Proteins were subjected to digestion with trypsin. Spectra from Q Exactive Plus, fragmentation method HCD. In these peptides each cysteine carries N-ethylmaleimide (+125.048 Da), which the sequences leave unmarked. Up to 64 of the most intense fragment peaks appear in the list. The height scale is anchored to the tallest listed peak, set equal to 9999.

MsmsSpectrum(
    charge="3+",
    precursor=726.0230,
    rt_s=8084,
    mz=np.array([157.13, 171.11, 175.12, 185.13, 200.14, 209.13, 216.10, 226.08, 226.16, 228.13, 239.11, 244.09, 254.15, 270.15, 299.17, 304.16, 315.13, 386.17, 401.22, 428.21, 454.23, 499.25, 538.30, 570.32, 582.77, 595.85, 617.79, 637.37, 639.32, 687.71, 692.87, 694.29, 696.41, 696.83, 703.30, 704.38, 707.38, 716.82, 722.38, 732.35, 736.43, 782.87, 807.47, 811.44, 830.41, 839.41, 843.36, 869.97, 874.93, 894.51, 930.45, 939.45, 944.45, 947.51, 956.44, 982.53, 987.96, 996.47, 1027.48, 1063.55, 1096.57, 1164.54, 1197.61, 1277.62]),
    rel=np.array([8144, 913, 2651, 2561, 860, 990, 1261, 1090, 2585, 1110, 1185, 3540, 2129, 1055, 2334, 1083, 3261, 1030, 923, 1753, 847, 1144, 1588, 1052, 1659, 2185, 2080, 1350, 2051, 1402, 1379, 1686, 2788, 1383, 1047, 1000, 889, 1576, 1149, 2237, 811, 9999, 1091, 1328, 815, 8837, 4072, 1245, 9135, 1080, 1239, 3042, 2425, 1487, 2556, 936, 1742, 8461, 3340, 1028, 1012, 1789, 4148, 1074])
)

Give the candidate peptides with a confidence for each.
AINEALTADLHAIGSHEEER
Conf.: 99%

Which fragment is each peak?
y14++	782.87
y16++	874.93
y15++	839.41
y18++	996.47
a2	157.13
y7	843.36
int NE	244.09
y9	1027.48
int NEA	315.13
y17++	939.45
y1	175.12
b2	185.13
y8	956.44
b3	299.17
y13++	732.35
y11++	639.32
y10	1164.54
b4	428.21
y18-NH3++	987.96
y10++	582.77
y12++	696.83
int NE-CO	216.10
y17-H2O++	930.45
b5	499.25
int IN	228.13
int NE-H2O	226.08
y2	304.16
y11	1277.62
int IG	171.11
int IN-CO	200.14
y15-H2O++	830.41

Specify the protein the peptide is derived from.
Centrosomin (cnn, P54623), residues 943 to 962.